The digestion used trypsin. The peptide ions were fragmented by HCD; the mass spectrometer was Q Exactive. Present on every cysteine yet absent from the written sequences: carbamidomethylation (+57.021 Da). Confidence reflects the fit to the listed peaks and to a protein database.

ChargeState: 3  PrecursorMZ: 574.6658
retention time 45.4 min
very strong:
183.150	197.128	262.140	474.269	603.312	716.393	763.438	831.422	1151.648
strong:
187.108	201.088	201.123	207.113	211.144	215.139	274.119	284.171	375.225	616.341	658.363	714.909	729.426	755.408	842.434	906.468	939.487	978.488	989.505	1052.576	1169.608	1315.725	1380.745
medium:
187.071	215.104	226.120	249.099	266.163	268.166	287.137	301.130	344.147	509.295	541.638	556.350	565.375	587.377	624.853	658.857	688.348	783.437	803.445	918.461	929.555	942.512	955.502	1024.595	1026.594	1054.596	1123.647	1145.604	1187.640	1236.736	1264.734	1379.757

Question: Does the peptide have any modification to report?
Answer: No.

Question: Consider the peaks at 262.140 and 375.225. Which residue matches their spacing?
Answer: The spacing of 113.085 matches leucine or isoleucine (L/I), whose residue mass is 113.084.

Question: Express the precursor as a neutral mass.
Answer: (m/z − 1.00728) × 3 = 1720.976 Da.

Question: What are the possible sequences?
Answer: VPPIGITDRGELVLDK
How sure: near certain, 99%

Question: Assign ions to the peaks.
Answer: 262.14 = y2, 375.23 = y3, 587.38 = y5, 1315.73 = y12, 658.36 = y12++, 714.91 = y13++, 763.44 = y14++, 509.30 = y14+++, 197.13 = b2, 624.85 = b12++, 803.45 = y15-NH3++, 616.34 = b12-NH3++, 268.17 = int. PIG